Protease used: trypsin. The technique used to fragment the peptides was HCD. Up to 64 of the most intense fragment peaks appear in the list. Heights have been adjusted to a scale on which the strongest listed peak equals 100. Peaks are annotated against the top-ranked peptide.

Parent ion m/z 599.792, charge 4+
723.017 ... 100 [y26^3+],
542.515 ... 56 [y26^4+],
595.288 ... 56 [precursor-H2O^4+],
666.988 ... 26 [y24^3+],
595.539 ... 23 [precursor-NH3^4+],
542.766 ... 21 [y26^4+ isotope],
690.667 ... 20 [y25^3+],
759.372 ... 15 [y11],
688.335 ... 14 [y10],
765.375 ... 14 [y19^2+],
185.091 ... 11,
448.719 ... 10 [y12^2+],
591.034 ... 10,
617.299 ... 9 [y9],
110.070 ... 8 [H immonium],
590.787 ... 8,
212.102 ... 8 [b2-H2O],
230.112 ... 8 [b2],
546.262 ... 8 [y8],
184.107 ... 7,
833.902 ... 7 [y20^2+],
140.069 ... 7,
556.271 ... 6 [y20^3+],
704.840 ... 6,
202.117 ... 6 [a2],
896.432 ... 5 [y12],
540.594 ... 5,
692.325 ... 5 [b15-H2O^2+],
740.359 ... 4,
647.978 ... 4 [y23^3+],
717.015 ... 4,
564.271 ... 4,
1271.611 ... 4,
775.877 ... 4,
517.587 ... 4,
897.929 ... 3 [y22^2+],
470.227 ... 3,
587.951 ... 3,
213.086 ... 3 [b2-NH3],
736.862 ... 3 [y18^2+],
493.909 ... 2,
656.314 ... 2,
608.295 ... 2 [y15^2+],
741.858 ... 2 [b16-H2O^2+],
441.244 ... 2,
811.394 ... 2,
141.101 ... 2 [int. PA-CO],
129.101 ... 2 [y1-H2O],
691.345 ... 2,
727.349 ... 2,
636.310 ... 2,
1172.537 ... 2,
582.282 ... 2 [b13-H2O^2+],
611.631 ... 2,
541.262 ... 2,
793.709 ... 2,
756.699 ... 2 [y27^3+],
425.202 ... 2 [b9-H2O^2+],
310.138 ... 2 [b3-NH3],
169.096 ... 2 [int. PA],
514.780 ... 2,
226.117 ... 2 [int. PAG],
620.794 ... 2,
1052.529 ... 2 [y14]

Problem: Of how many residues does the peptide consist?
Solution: The peptide has 28 residues.

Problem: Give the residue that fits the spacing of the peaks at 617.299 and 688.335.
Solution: Taking the difference yields 71.036, in agreement with alanine (A), residue mass 71.037.

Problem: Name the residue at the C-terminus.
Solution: Lysine, symbol K.

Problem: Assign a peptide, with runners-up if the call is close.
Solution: QTPAGFGAHGGSLYGVHAAAGGGGGGGK
Estimated probability: 0.99